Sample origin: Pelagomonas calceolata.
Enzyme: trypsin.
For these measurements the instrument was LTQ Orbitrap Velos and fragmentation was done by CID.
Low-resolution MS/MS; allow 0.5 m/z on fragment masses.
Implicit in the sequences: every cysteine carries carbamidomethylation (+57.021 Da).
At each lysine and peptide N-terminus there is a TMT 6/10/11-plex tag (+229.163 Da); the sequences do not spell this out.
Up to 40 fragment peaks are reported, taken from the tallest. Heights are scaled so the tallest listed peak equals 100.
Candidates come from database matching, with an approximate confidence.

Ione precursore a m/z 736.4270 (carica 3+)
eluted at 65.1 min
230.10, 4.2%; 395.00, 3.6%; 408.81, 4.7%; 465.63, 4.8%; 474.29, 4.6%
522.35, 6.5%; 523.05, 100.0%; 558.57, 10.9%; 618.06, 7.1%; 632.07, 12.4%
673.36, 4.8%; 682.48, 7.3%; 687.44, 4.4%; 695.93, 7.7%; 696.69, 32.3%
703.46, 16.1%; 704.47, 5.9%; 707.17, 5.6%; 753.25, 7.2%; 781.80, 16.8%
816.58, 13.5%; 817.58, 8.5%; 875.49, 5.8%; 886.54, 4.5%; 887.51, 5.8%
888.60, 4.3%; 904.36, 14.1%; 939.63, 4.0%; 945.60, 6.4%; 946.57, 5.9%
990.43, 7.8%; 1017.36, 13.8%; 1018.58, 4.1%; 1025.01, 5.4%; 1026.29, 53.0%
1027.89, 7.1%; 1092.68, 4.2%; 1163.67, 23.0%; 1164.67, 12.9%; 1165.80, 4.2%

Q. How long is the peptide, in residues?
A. 16 residues long.

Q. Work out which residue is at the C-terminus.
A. R = arginine.

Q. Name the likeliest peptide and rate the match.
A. TQKLDAFEIGMGGLLR
Reliability: 99%
Next best: n/a

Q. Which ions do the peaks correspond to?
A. 703.46 (y7), 945.60 (y9), 1092.68 (y10), 1163.67 (y11), 523.05 (b5^2), 558.57 (b6^2), 632.07 (b7^2), 753.25 (b9^2), 781.80 (b10^2), 904.36 (b13^2), 1017.36 (b15^2), 696.69 (b8^2 or y13^2), 816.58 (y8 or b3), 704.47 (y7+i), 1164.67 (y11+i)

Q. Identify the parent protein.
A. Uncharacterized protein (PECAL_2P27430, A0A8J2SKY4), residues 125 to 140.